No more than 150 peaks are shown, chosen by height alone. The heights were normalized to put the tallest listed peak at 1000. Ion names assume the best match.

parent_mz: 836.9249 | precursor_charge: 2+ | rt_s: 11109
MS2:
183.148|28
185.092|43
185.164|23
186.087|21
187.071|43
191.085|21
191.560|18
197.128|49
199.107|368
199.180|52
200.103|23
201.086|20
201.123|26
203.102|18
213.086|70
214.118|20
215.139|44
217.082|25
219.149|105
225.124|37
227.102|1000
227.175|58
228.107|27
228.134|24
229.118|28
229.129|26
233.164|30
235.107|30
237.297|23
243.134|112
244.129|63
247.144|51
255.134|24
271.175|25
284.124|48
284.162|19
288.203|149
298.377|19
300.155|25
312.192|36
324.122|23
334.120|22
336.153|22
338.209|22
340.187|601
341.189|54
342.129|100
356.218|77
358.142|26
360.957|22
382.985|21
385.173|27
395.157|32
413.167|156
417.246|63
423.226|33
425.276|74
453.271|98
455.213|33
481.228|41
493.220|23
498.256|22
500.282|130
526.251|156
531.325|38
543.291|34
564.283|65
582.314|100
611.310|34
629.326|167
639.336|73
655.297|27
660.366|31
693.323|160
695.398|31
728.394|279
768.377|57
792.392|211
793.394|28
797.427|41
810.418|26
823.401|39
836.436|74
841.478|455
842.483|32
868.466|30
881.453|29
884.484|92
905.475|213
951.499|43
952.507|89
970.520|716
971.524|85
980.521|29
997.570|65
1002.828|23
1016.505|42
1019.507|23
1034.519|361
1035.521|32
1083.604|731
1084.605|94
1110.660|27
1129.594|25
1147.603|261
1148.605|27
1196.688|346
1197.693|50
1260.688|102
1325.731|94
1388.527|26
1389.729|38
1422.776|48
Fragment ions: 1083.604 y9-CH4SO, 970.520 y8-CH4SO, 340.187 internal-PEL, 841.478 y7-CH4SO, 1034.519 y8, 1196.688 y10-CH4SO, 728.394 y6-CH4SO, 1147.603 y9, 905.475 y7, 792.392 y6, 629.326 y5-CH4SO, 693.323 y5, 526.251 b5, 413.167 b4, 288.203 y2, 500.282 y4-CH4SO, 1260.688 y10, 342.129 internal-DPE, 582.314 internal-PELLE, 453.271 internal-PELL, 1084.605 y9-CH4SO isotope, 1325.731 y11-CH4SO, 971.524 y8-CH4SO isotope, 356.218 internal-ELL, 639.336 b6, 564.283 y4, 417.246 y3, 768.377 b7, 341.189 internal-PEL isotope, 1197.693 y10-CH4SO isotope, 1422.776 y12-CH4SO, 284.124 b3, 187.071 b2, 1016.505 y8-H2O, 1389.729 y11, 455.213 internal-DPEL, 1035.521 y8 isotope, 842.483 y7-CH4SO isotope, 395.157 b4-H2O, 695.398 internal-PELLEL, 980.521 b9, 881.453 b8, 793.394 y6 isotope, 385.173 a4, 1148.605 y9 isotope, 271.175 y2-NH3, 1129.594 y9-H2O, 338.209 internal-ELL-H2O, 498.256 a5
Best hit: ADPELLELVEM[+15.9949]ELR (prob. 0.99)
Calculated monoisotopic mass: 1671.8389 Da | Precursor mass error: -2.2 ppm | Matched intensity: 65% | Cleavages seen: 11 of 13 | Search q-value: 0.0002 | Protein match: Elongation factor Tu (tuf, Q8KAH0) | Residues: 141-154 | Species: Chlorobaculum tepidum | Cleavage: one end was not made by the enzyme | Residues the ladder does not order: A1-D2, L13-R14

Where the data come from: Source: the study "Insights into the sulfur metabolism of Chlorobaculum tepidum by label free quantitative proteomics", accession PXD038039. Biological source: Chlorobaculum tepidum TLS. Enzyme: trypsin. The experiment used HCD for fragmentation.